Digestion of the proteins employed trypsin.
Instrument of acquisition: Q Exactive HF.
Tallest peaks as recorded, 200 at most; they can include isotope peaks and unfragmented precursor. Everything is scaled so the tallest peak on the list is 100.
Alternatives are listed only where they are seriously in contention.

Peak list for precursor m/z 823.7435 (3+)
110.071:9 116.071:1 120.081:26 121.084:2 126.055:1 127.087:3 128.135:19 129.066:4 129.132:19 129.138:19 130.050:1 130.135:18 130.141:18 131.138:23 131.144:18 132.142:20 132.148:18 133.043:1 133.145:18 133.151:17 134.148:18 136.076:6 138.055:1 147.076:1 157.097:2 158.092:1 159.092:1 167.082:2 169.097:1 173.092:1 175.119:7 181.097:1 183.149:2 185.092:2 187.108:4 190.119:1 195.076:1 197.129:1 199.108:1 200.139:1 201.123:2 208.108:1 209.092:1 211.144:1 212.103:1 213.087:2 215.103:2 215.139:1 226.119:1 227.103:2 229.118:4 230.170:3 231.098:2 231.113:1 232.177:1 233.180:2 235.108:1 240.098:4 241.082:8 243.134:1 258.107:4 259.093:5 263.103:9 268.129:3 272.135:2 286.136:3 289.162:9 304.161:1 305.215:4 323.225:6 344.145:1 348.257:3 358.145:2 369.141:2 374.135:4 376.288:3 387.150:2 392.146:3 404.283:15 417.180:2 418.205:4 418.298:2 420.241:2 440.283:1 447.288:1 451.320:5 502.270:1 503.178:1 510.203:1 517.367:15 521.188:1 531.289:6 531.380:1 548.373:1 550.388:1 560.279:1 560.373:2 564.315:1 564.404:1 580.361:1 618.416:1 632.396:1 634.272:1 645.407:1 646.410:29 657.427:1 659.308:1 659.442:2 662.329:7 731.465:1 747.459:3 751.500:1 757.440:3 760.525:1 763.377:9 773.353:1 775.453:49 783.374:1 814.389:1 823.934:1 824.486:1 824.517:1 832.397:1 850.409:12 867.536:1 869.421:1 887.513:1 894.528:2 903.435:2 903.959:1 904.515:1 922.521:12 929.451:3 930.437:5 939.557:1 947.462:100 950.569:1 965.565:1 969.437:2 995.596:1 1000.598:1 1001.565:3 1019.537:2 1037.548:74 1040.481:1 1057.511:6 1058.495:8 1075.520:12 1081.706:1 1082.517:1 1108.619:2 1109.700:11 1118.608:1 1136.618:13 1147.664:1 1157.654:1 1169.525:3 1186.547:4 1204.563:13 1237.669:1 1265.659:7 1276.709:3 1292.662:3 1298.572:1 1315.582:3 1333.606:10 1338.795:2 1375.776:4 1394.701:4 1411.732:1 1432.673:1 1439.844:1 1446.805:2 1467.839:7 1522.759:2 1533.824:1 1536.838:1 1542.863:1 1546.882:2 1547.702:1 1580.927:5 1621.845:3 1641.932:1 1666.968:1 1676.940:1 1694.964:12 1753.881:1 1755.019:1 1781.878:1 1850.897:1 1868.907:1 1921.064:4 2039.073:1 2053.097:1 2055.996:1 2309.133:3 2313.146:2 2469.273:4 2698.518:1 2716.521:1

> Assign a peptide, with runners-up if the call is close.
[TMTpro]-VLEEFDVEEQPSTMLENR (99%)

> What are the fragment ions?
imm F = 120.081, imm F M+1 = 121.084, reporter ion = 128.135, reporter ion = 129.132, reporter ion = 129.138, reporter ion = 130.135, reporter ion = 130.141, reporter ion = 131.138, reporter ion = 131.144, reporter ion = 132.142, reporter ion = 132.148, reporter ion = 133.145, reporter ion = 133.151, reporter ion = 134.148, int. PS-CO = 157.097, y(1)-NH3 = 158.092, int. PS-H2O = 167.082, y(1) = 175.119, int. PS = 185.092, int. DV-CO = 187.108, int. VE-CO = 201.123, int. DV = 215.103, int. LE-CO = 215.139, int. QP = 226.119, int. VE = 229.118, int. EE-CO = 231.098, int. FD-CO = 235.108, int. EQ-H2O = 240.098, int. EE-H2O = 241.082, int. LE = 243.134, int. EQ = 258.107, int. EE = 259.093, int. FD = 263.103, y(2)-NH3 = 272.135, y(2) = 289.162, tag ion = 305.215, int. DVE = 344.145, int. EEQ-H2O = 369.141, int. EFD-H2O = 374.135, a(1) = 376.288, int. EEQ = 387.150, int. EFD = 392.146, b(1) = 404.283, int. PSTM = 417.180, y(3) = 418.205, b(2) = 517.367, int. EEFD = 521.188, y(4) = 531.289, a(3) = 618.416, b(3) = 646.410, int. PSTMLE = 659.308, y(5) = 662.329, a(4) = 747.459, b(4)-H2O = 757.440, y(6) = 763.377, b(4) = 775.453, y(7)-H2O = 832.397, y(7) = 850.409, a(5) = 894.528, b(5)-H2O = 904.515, b(5) = 922.521, y(8)-H2O = 929.451, y(8)-NH3 = 930.437, y(8) = 947.462, b(6)-H2O = 1019.537, b(6) = 1037.548, y(9)-H2O = 1057.511, y(9)-NH3 = 1058.495, y(9) = 1075.520, a(7) = 1108.619, b(7)-H2O = 1118.608, b(7) = 1136.618, y(10)-H2O = 1186.547, y(10) = 1204.563, a(8) = 1237.669, b(8) = 1265.659, y(11) = 1333.606, b(9) = 1394.701, y(12) = 1432.673, b(10) = 1522.759, y(13) = 1547.702

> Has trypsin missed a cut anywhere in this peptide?
None.

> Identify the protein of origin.
Pyridine nucleotide-disulfide oxidoreductase domain-containing protein 1 (Pyroxd1, Q68FS6), residues 56 to 73; number of other genes with the same peptide: 1.

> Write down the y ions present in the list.
y1, y2, y3, y4, y5, y6, y7, y8, y9, y10, y11, y12 and y13.

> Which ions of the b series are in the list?
b1, b2, b3, b4, b5, b6, b7, b8, b9 and b10.